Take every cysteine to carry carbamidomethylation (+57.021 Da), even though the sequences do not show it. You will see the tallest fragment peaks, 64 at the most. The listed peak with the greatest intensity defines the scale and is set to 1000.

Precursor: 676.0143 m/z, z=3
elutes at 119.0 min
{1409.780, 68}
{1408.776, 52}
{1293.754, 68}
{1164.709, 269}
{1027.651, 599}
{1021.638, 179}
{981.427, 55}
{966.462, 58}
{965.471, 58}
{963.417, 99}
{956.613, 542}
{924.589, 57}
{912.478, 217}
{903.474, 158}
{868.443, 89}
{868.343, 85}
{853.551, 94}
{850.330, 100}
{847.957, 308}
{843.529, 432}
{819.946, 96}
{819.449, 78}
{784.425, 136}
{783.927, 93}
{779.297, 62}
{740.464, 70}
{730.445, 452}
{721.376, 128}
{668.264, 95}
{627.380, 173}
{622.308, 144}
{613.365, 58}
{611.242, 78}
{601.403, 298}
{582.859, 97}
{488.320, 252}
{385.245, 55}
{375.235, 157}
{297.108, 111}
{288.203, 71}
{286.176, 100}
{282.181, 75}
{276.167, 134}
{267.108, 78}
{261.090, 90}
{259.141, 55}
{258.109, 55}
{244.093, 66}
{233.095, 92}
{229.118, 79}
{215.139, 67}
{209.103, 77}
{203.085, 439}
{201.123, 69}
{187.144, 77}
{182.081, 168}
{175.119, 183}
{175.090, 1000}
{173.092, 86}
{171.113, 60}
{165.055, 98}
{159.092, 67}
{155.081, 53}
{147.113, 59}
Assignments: 175.119 (y1 +R), 276.167 (y2 +T), 375.235 (y3 +V), 488.320 (y4 +L), 601.403 (y5 +I), 730.445 (y6 +E), 843.529 (y7 +I), 956.613 (y8 +L), 1027.651 (y9 +A), 1164.709 (y10 +H), 582.859 (y10^2+), 1293.754 (y11 +E), 1408.776 (y12 +D), 783.927 (y14^2+ +GT), 819.449 (y15^2+ +A), 847.957 (y16^2+ +G), 912.478 (y17^2+ +E), 203.085 (b2 +AM), 259.141 (y2-NH3), 903.474 (y17-H2O^2+), 175.090 (a2), 201.123 (internal VT), 209.103 (internal HA), 233.095 (internal ME-CO), 258.109 (internal EGA), 261.090 (internal ME), 267.108 (internal EH), 784.425 (y14^2+ isotope), 819.946 (y15^2+ isotope), 1409.780 (y12 isotope)
Proposed sequence: AMEGAGTDEHALIEILVTR
Reliability: 0.99
Close rivals: none
Monoisotopic mass: 2025.0201 Da
Mass error: +0.5 ppm
Matched intensity: 69%
Source protein: Annexin (anxa6, A0A8C4HR28)
Position in protein: 447-465
Measured neutral mass: 2025.021 Da

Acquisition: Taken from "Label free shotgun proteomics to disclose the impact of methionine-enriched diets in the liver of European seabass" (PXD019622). The sample material stems from Dicentrarchus labrax. Liver protein extracted in urea/thiourea/CHAPS, 2-D cleanup, SP3 preparation, Trypsin/LysC digestion; nanoLC on 50 cm C18 EASY-Spray column coupled to Q Exactive, positive DDA top-10 HCD; TOP3 precursor-intensity label-free quantification. Conditions of this sample: material: liver; time: 85 days of feeding. For digestion, trypsin was used. Spectra from Q Exactive.